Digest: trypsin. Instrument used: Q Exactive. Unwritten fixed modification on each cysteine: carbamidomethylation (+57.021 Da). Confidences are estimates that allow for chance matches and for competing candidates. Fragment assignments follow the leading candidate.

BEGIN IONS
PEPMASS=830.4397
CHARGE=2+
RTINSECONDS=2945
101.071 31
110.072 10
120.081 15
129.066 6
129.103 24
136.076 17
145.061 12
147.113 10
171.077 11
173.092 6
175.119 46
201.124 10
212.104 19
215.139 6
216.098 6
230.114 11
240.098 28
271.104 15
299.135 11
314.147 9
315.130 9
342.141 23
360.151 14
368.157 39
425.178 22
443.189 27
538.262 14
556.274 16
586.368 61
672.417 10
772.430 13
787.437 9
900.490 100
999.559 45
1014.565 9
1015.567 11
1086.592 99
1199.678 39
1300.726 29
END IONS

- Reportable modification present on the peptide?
  No modifications to list.

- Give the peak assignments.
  [(900.490, "y9"), (1086.592, "y11"), (586.368, "y5"), (175.119, "y1"), (999.559, "y10"), (1199.678, "y12"), (101.071, "immonium Q"), (1300.726, "y13"), (443.189, "b6-H2O"), (342.141, "b5-H2O"), (212.104, "internal GAT-H2O"), (556.274, "b7-H2O"), (271.104, "b4-H2O"), (360.151, "b5"), (772.430, "y7"), (145.061, "b2"), (230.114, "internal GAT"), (201.124, "internal LS"), (315.130, "internal AGAD"), (216.098, "internal SGA"), (129.066, "internal GA"), (215.139, "internal TL"), (173.092, "internal AT")]

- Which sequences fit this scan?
  SGSGATLSVAGADVQALR
Estimated confidence: 0.99
Also possible: n/a

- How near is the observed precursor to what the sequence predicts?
  The calculated m/z equals 830.4367; accordingly, the error equals +3.7 ppm.